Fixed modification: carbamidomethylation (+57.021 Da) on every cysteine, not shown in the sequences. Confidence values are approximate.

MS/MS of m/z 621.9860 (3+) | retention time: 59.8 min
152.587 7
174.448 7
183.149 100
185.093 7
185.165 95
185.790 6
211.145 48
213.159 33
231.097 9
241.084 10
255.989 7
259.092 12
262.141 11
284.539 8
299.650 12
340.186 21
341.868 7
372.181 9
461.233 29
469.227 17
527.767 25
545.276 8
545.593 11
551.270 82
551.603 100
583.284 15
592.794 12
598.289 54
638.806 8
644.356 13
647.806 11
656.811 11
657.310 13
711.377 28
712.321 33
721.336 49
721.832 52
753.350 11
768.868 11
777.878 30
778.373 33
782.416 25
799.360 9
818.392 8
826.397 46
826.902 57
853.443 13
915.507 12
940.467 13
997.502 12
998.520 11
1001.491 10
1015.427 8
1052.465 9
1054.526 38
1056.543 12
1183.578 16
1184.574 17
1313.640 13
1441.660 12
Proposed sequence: VLPLEEEGGSAALHAQDK [high]
Modified residues: none
Calculated monoisotopic mass: 1862.9374 Da
Error: -0.7 ppm
Matched intensity: 83%
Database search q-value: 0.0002
Observed mass: 1862.936 Da
Order not shown by the fragments: V1-L2, A15-Q16, D17-K18
Peak assignments:
mz,ion
183.15,int(LP-CO)
185.17,a2
211.15,int(LP)
213.16,b2
231.10,int(EE-CO)
241.08,int(EE-H2O)
259.09,int(EE)
262.14,y2
299.65,y5++
340.19,int(PLE)
372.18,y3-H2O
461.23,y4
469.23,int(PLEE)
527.77,y11++
551.27,y16+++
551.60,y16+++ 13C
583.28,y12-H2O++
598.29,y5
647.81,y13-H2O++
656.81,y13++
657.31,y13++ 13C
711.38,y6
712.32,y14-H2O++
721.34,y14++
721.83,y14++ 13C
768.87,y15-H2O++
777.88,y15++
782.42,y7
826.40,y16++
826.90,y16++ 13C
853.44,y8
940.47,y9
997.50,y10
1054.53,y11
1183.58,y12
1184.57,y12 13C
1441.66,y14

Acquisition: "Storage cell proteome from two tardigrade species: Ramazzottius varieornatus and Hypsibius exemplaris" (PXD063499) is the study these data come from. Species in the dataset: Ramazzottius varieornatus and Hypsibius exemplaris. Sample details: material: storage cells; treatment: starved 48 h. Enzyme: trypsin. The instrument in this experiment was Orbitrap Exploris 480; ions were fragmented by HCD.